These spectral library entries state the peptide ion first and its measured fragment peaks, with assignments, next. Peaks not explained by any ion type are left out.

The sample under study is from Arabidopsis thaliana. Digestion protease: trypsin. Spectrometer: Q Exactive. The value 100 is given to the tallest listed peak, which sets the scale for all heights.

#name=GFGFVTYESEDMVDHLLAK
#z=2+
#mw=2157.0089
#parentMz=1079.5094
No. MZ Height Ion
1 1650.764 100 y14
2 1549.716 57 y13
3 1386.652 53 y12
4 1257.611 48 y11
5 381.192 32 a4
6 1749.826 30 y15
7 581.380 25 y5
8 480.262 24 a5
9 262.118 22 b3
10 409.187 21 b4
11 205.099 17 b2
12 1170.575 15 y10
13 825.888 14 y14++
14 1368.658 14 y12-H2O
15 177.102 14 a2
16 1041.532 13 y9
17 926.515 13 y8
18 696.406 13 y6
19 1531.708 11 y13-H2O
20 331.234 10 y3
21 218.150 10 y2
22 977.466 10 y17++
23 508.260 9 b5
24 609.299 9 b6
25 875.422 8 y15++
26 201.125 8 y2-NH3
27 147.112 8 y1
28 795.477 8 y7
29 1940.874 7 b17
30 754.355 6 b7-H2O
31 883.400 6 b8-H2O
32 1731.830 6 y15-H2O
33 1024.501 6 y9-NH3
34 444.317 6 y4
35 591.294 5 b6-H2O
36 772.371 5 b7
37 775.360 5 y13++
38 265.117 5 int(TY)
//
Reliability: firm

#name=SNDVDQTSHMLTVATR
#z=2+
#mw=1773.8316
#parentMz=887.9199
No. MZ Height Ion
1 1359.658 100 y12
2 878.910 97 prec-H2O++
3 317.106 93 b3
4 1015.526 86 y9
5 1116.590 72 y10
6 928.498 62 y8
7 729.867 59 y13++
8 791.439 59 y7
9 680.337 49 y12++
10 614.310 48 y11-NH3++
11 347.203 37 y3
12 547.320 35 y5
13 1244.623 35 y11
14 660.397 34 y6
15 787.383 31 y14++
16 622.820 24 y11++
17 202.081 21 b2
18 446.271 15 y4
19 984.385 15 b9
20 175.118 12 y1
21 966.386 12 b9-H2O
22 388.180 12 a4
23 276.166 12 y2
24 531.201 12 b5
25 300.082 10 b3-NH3
26 416.178 9 b4
27 1342.628 9 y12-NH3
28 345.140 9 int(DQT)
29 399.150 7 b4-NH3
//
Reliability: firm

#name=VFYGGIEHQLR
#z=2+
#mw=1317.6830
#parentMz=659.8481
No. MZ Height Ion
1 1072.549 100 y9
2 909.486 83 y8
3 536.780 58 y9++
4 219.149 46 a2
5 247.144 35 b2
6 682.364 26 y5
7 610.313 23 y10++
8 553.320 22 y4
9 455.249 21 y8++
10 852.466 16 y7
11 651.334 14 prec-NH3++
12 175.119 12 y1
13 171.112 9 int(GI)
14 416.262 9 y3
15 795.445 8 y6
16 278.114 7 int(YGG)
17 357.176 6 int(GGIE)
18 215.138 6 int(IE-CO)
19 426.736 6 y7++
20 1219.613 6 y10
21 243.133 5 int(IE)
22 288.202 4 y2
23 143.117 3 int(GI-CO)
24 158.093 2 y1-NH3
//
Reliability: firm

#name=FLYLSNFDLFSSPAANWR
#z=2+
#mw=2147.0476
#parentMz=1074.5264
No. MZ Height Ion
1 1611.750 100 y14
2 1263.608 84 y11
3 888.426 81 y8
4 1035.496 79 y9
5 714.366 64 y6
6 1148.578 57 y10
7 261.159 50 b2
8 1524.724 49 y13
9 424.222 48 b3
10 1410.676 47 y12
11 801.399 46 y7
12 1724.834 28 y15
13 233.164 23 a2
14 1887.898 14 y16
15 475.238 13 y3
16 277.153 13 int(LY)
17 175.119 13 y1
18 1000.479 12 b8
19 361.196 10 y2
20 249.160 10 int(LY-CO)
21 262.118 9 int(NF)
22 546.277 9 y4
23 201.121 7 int(LS)
24 537.299 7 b4
25 1245.605 7 y11-H2O
26 697.339 6 y6-NH3
27 159.091 6 immonium W
28 1095.537 5 b9-H2O
29 1113.553 5 b9
//
Reliability: firm

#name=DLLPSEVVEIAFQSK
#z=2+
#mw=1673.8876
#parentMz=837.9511
No. MZ Height Ion
1 1333.694 100 y12
2 229.118 60 b2
3 667.352 47 y12++
4 921.503 44 y8
5 201.123 39 a2
6 822.433 30 y7
7 580.307 25 y5
8 413.202 25 int(PSEV)
9 1236.651 24 y11
10 314.136 20 int(PSE)
11 1020.571 19 y9
12 509.271 16 y4
13 693.393 14 y6
14 641.313 14 int(PSEVVE)
15 1149.611 13 y10
16 512.274 10 int(PSEVV)
17 296.124 10 int(PSE-H2O)
18 771.924 9 y14-NH3++
19 754.395 8 b7
20 723.889 8 y13++
21 342.202 7 b3
22 234.145 7 y2
23 185.092 7 int(PS)
24 362.204 5 y3
25 658.848 5 y12-H2O++ 13C
26 157.097 4 int(PS-CO)
27 167.082 4 int(PS-H2O)
28 658.346 3 y12-H2O++
29 276.134 3 int(FQ)
30 345.177 3 y3-NH3
//
Reliability: firm

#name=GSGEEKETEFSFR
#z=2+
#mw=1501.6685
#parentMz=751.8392
No. MZ Height Ion
1 915.419 100 y7
2 786.381 70 y6
3 742.846 64 prec-H2O++
4 1043.513 61 y8
5 679.812 37 y11++
6 685.332 31 y5
7 556.286 27 y4
8 723.323 25 y12++
9 522.261 24 y8++
10 175.119 21 y1
11 1172.552 21 y9
12 187.071 16 int(GE)
13 442.154 15 b5-H2O
14 184.073 12 b3-H2O
15 313.110 12 b4-H2O
16 303.129 11 a4
17 409.222 11 y3
18 316.115 10 int(GEE)
19 460.160 10 b5
20 642.297 10 y10-H2O++
21 331.121 7 b4
22 145.060 6 b2
//
Reliability: firm